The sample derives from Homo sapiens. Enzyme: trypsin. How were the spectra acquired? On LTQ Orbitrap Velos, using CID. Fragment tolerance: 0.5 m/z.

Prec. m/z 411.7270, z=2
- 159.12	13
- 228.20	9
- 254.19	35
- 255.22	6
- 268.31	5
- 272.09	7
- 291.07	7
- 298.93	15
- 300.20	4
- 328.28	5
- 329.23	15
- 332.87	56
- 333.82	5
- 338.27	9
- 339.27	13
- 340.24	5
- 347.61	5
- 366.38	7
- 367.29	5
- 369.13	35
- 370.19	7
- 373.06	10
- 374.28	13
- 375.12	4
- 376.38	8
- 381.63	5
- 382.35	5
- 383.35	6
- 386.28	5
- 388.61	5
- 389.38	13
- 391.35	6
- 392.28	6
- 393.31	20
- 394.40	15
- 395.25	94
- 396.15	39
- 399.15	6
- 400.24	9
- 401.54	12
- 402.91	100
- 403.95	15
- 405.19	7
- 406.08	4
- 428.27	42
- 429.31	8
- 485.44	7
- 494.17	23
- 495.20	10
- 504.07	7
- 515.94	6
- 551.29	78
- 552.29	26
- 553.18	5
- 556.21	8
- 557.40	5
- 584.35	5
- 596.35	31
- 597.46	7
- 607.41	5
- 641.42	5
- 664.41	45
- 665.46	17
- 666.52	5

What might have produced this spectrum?
ASLGVGYR
Est. probability: 99%

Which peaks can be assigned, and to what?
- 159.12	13 b2
- 228.20	9 ?
- 254.19	35 b3-H2O
- 255.22	6 ?
- 268.31	5 ?
- 272.09	7 ?
- 291.07	7 ?
- 298.93	15 ?
- 300.20	4 ?
- 328.28	5 ?
- 329.23	15 b4
- 332.87	56 y6++
- 333.82	5 ?
- 338.27	9 y2
- 339.27	13 ?
- 340.24	5 ?
- 347.61	5 ?
- 366.38	7 ?
- 367.29	5 ?
- 369.13	35 ?
- 370.19	7 ?
- 373.06	10 ?
- 374.28	13 ?
- 375.12	4 ?
- 376.38	8 y7++
- 381.63	5 ?
- 382.35	5 ?
- 383.35	6 ?
- 386.28	5 ?
- 388.61	5 ?
- 389.38	13 ?
- 391.35	6 ?
- 392.28	6 ?
- 393.31	20 ?
- 394.40	15 ?
- 395.25	94 y3
- 396.15	39 ?
- 399.15	6 ?
- 400.24	9 a5
- 401.54	12 ?
- 402.91	100 precursor-H2O++
- 403.95	15 ?
- 405.19	7 ?
- 406.08	4 ?
- 428.27	42 b5
- 429.31	8 b5 isotope
- 485.44	7 b6
- 494.17	23 y4
- 495.20	10 y4 isotope
- 504.07	7 ?
- 515.94	6 ?
- 551.29	78 y5
- 552.29	26 y5 isotope
- 553.18	5 ?
- 556.21	8 ?
- 557.40	5 ?
- 584.35	5 ?
- 596.35	31 ?
- 597.46	7 ?
- 607.41	5 ?
- 641.42	5 ?
- 664.41	45 y6
- 665.46	17 y6 isotope
- 666.52	5 ?

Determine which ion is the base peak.
That's precursor-H2O++ at m/z 402.91, in other words the whole peptide after loss of water.

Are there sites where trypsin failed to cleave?
It has none.

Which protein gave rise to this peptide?
RNA-binding protein 14 (RBM14, Q96PK6), residues 255 to 262.